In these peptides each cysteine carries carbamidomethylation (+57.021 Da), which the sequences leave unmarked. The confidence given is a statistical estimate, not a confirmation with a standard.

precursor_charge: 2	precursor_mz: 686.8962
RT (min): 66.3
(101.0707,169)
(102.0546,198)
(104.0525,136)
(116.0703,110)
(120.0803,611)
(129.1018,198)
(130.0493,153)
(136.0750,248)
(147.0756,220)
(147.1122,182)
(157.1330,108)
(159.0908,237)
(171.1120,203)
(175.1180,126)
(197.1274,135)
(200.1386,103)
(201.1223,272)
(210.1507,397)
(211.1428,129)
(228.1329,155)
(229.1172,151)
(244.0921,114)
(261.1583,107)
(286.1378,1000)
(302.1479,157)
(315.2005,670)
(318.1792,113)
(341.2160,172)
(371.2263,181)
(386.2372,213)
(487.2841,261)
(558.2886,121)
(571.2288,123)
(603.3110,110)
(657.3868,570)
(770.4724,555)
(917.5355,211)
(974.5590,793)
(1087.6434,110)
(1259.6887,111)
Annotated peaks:
147.1122 y(1)
315.2005 y(3)
386.2372 y(4)
487.2841 y(5)
657.3868 y(7)
770.4724 y(8)
917.5355 y(9)
974.5590 y(10)
1087.6434 y(11)
1259.6887 y(13)
171.1120 b(2)
286.1378 b(3)
603.3110 b(6)
129.1018 y(1)-H2O
200.1386 y(2)-H2O
201.1223 y(2)-NH3
229.1172 int(DL)
261.1583 int(FL)
318.1792 int(LGF)
120.0803 imm(F)
Best hit: LGDLGFLGITAPAK (prob. 0.99)
Mods: none
Elemental formula: C64H105N15O18
Calculated mass: 1371.7762 Da
Matched intensity: 66%
Backbone bonds with an ion: 11 of 13
From protein: Isovaleryl-CoA dehydrogenase, mitochondrial (LOC116296749, A0A6P8HZ27)
Position in protein: 83-96

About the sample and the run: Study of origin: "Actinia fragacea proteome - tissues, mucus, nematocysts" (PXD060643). The sample originates from Actinia fragacea. Conditions of this sample: extract: SDT buffer protein extract, trypsin digest. For digestion, trypsin was used. Note that the instrument was Q Exactive HF.